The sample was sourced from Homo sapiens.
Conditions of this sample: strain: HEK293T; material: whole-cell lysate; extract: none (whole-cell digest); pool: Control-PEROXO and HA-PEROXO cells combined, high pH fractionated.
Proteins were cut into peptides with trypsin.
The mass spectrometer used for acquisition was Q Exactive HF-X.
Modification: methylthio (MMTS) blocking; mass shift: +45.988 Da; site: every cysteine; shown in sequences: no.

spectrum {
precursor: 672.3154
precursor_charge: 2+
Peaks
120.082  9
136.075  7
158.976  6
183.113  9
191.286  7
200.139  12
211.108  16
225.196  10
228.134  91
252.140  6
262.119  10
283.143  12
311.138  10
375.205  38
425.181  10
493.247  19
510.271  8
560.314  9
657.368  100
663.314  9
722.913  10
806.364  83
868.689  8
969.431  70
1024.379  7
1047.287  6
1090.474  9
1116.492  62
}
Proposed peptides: {"INFYCPGSALGR": "90%"}
Elemental formula: C59H90N16O16S2; Calculated mass: 1342.6162 Da; Error: +0.0 ppm; Matched intensity: 84%; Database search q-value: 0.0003; Protein's organism: Homo sapiens; Precursor neutral mass: 1342.616 Da
Peak labels: 120.08 = F immonium | 136.08 = Y immonium | 200.14 = a2 | 211.11 = b2-NH3 | 228.13 = b2 | 262.12 = NF internal | 283.14 = FY-CO internal | 311.14 = FY internal | 375.21 = b3 | 425.18 = NFY internal | 560.31 = y6 | 657.37 = y7 | 663.31 = p-H2O++ | 806.36 = y8 | 969.43 = y9 | 1116.49 = y10